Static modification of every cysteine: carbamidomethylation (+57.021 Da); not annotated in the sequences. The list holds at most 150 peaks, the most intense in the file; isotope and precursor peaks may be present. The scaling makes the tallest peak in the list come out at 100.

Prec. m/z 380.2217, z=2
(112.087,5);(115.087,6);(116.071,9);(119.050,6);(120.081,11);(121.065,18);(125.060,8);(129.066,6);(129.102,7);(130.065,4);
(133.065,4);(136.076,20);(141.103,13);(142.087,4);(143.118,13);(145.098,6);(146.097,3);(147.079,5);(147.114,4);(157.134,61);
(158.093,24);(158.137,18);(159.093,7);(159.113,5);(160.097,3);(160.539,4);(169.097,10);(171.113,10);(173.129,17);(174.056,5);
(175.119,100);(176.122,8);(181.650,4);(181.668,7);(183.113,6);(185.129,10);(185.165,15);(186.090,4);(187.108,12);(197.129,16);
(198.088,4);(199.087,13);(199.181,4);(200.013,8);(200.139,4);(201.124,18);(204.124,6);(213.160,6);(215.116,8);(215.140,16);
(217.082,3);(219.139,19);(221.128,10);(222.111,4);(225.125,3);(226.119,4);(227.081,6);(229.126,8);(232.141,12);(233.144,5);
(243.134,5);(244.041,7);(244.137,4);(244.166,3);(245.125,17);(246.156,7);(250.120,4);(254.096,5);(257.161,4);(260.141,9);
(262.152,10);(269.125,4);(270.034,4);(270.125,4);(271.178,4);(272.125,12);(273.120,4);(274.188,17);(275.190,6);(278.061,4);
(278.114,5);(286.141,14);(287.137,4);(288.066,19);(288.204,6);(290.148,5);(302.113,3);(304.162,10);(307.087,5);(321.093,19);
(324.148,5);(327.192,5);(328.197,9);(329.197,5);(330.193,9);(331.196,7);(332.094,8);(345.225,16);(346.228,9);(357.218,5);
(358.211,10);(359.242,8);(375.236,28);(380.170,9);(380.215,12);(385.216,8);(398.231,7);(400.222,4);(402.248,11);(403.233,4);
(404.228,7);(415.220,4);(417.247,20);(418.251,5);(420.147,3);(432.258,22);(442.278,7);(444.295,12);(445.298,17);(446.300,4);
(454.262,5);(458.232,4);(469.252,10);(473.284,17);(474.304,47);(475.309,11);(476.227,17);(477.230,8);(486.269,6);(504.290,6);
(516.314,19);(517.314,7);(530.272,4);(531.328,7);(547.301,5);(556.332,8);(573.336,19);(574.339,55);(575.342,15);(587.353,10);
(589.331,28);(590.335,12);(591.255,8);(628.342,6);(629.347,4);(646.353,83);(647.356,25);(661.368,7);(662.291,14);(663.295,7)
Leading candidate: LGDVLSR [near certain]
Modified residues: none; Formula: C32H58N10O11; Calculated mass: 758.4287 Da; Matched intensity: 29%; Bond coverage: 6 of 6; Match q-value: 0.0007; Protein: Possible carboxylase (Rv1722, P71980); Position in protein: 288-294; Species: Mycobacterium tuberculosis; Order taken from the database: none
Matched peaks:
175.119 y1
646.353 y6
474.304 y4
589.331 y5
375.236 y3
647.356 y6 iso1
158.093 y1-NH3
245.125 y2-NH3
286.141 b3
143.118 a2
590.335 y5 iso1
272.125 int GDV
475.309 y4 iso1
171.113 b2
358.211 y3-NH3
262.152 y2
176.122 y1 iso1
628.342 y6-H2O
112.087 imm(R-NH3)
629.347 y6-H2O iso1
415.220 int DVLS

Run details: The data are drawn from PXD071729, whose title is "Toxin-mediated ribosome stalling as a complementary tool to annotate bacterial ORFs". organism=Mycobacterium tuberculosis H37Rv. Proteins were cut into peptides with trypsin. Acquisition was done on Orbitrap Eclipse.